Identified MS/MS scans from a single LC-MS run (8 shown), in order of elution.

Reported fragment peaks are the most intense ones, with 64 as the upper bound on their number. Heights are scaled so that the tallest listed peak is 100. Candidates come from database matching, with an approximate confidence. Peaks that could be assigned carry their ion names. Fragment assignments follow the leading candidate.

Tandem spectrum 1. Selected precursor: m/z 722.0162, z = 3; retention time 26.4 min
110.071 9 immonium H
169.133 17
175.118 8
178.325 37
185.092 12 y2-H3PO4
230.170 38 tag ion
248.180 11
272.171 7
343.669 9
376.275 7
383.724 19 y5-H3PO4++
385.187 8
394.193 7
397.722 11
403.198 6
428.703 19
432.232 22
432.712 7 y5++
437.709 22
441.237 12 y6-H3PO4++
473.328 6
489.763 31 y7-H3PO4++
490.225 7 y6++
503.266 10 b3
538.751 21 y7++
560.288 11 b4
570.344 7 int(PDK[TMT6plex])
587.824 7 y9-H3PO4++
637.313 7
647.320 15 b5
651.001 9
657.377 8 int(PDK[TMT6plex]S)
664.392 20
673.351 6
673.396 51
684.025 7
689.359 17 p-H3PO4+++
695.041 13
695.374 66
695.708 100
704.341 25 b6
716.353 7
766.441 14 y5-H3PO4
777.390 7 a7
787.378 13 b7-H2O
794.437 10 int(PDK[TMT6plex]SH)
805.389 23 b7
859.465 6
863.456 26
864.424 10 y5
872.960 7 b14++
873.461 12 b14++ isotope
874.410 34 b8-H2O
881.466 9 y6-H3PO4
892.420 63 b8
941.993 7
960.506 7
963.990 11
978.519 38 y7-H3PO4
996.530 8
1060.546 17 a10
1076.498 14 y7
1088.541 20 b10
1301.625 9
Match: [TMT6plex]-GSEGSGTSPVPDK[TMT6plex]SHS[Phospho]P (confidence 0.98)
Precursor error: +0.8 ppm

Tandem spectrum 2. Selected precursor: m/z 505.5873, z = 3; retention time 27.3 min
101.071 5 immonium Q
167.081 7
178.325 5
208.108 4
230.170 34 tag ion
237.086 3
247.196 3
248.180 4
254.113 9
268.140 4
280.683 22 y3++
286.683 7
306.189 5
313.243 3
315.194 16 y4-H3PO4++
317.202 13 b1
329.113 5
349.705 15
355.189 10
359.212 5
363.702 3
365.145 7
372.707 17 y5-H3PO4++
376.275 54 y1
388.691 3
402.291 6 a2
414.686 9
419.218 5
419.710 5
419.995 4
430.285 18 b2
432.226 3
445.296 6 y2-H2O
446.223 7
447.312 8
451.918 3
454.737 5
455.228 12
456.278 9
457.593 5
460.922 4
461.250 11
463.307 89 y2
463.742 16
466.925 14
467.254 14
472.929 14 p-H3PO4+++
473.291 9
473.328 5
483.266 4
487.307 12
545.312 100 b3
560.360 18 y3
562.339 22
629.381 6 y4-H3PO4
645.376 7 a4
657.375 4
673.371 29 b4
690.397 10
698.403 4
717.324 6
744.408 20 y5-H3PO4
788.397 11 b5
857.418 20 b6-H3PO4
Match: [TMT6plex]-SLDQDS[Phospho]PSK[TMT6plex] (confidence 0.99)
Precursor error: -2.0 ppm

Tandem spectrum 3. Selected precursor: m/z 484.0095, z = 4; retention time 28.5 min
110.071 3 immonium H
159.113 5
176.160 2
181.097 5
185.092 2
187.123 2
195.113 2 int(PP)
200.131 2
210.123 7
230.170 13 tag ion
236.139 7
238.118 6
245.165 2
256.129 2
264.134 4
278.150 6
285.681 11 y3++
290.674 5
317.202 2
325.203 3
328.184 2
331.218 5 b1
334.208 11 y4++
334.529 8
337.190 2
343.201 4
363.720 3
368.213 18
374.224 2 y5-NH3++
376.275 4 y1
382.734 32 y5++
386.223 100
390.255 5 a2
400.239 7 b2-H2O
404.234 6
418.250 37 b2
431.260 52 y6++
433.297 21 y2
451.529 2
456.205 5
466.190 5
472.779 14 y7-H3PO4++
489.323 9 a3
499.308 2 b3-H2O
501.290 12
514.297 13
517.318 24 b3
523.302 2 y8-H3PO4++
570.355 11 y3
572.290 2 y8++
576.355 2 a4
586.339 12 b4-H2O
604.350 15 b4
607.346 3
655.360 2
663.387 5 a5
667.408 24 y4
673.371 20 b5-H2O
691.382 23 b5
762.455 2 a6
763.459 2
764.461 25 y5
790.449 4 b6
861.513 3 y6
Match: [TMT6plex]-TSVSSVTT[Phospho]PPPHGK[TMT6plex] (confidence 0.95)
Precursor error: -1.8 ppm

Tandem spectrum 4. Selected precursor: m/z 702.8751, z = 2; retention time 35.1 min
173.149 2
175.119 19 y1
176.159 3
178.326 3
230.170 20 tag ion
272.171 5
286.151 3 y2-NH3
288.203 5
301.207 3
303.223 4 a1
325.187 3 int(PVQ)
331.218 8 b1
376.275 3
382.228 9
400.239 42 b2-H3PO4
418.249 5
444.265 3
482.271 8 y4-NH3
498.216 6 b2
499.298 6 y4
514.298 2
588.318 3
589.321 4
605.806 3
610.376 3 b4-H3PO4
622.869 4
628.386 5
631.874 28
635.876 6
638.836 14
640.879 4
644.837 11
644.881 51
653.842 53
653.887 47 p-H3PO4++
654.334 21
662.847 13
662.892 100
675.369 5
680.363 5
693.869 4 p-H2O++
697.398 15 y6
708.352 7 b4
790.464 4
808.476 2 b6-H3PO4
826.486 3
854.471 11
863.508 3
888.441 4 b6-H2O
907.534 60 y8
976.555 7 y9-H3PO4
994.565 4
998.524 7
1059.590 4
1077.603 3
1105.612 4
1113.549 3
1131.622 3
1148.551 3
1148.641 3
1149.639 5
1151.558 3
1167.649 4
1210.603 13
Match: [TMT6plex]-TS[Phospho]PLPTPVQR (confidence 0.99)
Precursor error: -1.4 ppm

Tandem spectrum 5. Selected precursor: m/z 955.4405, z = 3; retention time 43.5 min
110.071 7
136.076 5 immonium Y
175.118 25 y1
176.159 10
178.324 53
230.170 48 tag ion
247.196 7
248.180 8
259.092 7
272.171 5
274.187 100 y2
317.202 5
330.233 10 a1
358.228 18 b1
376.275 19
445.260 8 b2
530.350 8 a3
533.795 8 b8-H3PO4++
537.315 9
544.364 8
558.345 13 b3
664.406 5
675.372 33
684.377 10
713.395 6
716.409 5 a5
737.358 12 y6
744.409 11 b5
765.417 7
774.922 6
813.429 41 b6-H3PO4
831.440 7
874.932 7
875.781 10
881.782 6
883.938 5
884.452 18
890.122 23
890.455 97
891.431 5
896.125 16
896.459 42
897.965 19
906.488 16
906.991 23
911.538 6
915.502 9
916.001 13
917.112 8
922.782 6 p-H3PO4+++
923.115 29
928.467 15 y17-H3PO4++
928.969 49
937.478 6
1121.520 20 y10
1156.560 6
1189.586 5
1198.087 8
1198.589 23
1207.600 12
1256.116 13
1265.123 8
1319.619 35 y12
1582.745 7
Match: [TMT6plex]-QSLGES[Phospho]PRTLS[Phospho]PTPSAEGYQDVR (confidence 0.85) / [TMT6plex]-QSLGES[Phospho]PRT[Phospho]LSPTPSAEGYQDVR (confidence 0.05)
Same sequence; the site is what is uncertain.
Precursor error: +0.1 ppm

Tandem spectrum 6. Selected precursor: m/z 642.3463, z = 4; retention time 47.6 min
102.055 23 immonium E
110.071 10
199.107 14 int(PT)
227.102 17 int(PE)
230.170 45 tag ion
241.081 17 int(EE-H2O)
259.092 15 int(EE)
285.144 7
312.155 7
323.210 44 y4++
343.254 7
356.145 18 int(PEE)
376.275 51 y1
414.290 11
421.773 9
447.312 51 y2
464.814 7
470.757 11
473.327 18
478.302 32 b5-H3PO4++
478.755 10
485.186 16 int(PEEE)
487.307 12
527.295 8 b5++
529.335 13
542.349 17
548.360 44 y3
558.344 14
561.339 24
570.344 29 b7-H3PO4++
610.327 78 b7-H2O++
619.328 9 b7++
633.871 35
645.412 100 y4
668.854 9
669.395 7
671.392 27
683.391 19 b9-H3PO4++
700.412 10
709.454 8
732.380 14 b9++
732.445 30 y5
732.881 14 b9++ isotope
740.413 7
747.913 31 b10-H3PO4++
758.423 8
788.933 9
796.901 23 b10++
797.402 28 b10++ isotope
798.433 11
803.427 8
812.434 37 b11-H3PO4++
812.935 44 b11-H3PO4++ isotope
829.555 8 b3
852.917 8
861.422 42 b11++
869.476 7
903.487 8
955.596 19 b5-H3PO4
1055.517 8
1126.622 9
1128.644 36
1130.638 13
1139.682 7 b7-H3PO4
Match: [TMT6plex]-K[TMT6plex]LEGS[Phospho]PSPEEELSPTAK[TMT6plex] (confidence 0.95)
Precursor error: +0.5 ppm

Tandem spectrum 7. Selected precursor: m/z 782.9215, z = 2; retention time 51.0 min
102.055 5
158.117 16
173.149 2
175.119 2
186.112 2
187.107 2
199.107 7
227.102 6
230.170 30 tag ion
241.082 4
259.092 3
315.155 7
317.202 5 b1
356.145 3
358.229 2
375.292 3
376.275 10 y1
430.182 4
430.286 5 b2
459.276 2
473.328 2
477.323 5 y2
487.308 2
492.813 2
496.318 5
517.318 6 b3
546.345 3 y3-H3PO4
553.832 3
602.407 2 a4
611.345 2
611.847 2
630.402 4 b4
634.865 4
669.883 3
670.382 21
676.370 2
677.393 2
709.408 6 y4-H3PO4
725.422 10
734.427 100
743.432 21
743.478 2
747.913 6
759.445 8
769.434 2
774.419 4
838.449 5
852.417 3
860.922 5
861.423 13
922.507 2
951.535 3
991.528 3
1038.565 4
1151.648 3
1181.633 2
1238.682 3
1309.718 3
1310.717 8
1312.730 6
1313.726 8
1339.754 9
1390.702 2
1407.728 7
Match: [TMT6plex]-SLSLQYS[Phospho]TK[TMT6plex] (confidence 0.90)
Precursor error: -2.0 ppm

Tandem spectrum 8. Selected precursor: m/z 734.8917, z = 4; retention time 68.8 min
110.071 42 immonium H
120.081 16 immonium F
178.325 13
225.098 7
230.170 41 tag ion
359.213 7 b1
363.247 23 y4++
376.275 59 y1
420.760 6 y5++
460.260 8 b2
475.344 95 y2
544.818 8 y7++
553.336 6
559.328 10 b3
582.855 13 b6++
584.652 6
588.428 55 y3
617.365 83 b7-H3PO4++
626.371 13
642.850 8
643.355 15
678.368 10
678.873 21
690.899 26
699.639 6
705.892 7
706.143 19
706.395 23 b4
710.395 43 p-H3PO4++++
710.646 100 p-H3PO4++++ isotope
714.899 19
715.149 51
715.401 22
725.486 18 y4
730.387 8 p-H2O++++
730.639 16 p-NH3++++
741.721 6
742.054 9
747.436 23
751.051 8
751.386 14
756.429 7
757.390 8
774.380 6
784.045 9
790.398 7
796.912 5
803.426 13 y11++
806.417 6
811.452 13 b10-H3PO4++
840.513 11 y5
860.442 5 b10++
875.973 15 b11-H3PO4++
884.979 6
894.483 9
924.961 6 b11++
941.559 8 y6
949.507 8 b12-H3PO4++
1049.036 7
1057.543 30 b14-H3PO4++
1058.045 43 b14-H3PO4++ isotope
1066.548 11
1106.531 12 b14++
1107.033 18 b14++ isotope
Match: [TMT6plex]-ETVFTK[TMT6plex]S[Phospho]PYQEFTDHLVK[TMT6plex] (confidence 0.98)
Precursor error: +1.2 ppm

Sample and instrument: The biological source of the sample is Mus musculus. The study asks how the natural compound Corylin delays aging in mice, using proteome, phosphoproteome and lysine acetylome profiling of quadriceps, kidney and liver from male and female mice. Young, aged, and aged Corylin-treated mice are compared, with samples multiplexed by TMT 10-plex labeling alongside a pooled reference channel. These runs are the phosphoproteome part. Tissue proteins extracted, trypsin digested, TMT 10-plex labeled and pooled; acetyl-lysine immunoaffinity enrichment, then TiO2 phosphopeptide enrichment of flow-through; 2D nanoLC-MS/MS on Dionex UltiMate 3000 with Orbitrap Fusion Lumos, MS2 quantification. Sample conditions: strain: C57BL/6J; material: quadriceps muscle; extract: TiO2 phosphopeptide enrichment (acetyl-lysine flow-through); sex: female; mixed groups: young, aged, aged + Corylin, pooled reference. Peptides were generated by digestion with trypsin. The mass spectrometer was Orbitrap Fusion Lumos.